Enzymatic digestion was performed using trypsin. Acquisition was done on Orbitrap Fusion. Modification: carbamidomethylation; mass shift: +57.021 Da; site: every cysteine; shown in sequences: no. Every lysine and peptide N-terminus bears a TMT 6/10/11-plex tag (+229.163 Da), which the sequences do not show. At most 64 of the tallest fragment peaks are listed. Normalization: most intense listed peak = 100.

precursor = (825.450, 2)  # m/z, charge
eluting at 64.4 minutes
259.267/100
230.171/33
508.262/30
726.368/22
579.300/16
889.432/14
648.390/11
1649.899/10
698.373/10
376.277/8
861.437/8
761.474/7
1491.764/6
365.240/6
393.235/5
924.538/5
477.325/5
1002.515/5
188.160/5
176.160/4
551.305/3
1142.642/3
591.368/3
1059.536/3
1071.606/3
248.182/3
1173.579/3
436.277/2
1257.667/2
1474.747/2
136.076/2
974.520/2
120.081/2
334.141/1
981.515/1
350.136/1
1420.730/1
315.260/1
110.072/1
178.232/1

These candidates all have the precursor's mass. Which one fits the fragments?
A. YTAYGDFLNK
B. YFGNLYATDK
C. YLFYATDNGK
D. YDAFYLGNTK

D
The number of matched b and y ions is 3 for A, 3 for B, 3 for C and 17 for D.

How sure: secure, 99%
Peak identities:
* 376.277 = y1
* 477.325 = y2
* 591.368 = y3
* 648.390 = y4
* 761.474 = y5
* 924.538 = y6
* 1071.606 = y7
* 1142.642 = y8
* 1257.667 = y9
* 393.235 = b1
* 508.262 = b2
* 579.300 = b3
* 726.368 = b4
* 889.432 = b5
* 1002.515 = b6
* 1059.536 = b7
* 1173.579 = b8
* 365.240 = a1
* 551.305 = a3
* 698.373 = a4
* 861.437 = a5
* 974.520 = a6
* 1649.899 = precursor
* 334.141 = internal-DAF
* 120.081 = F immonium
* 136.076 = Y immonium
* 230.171 = cleaved tag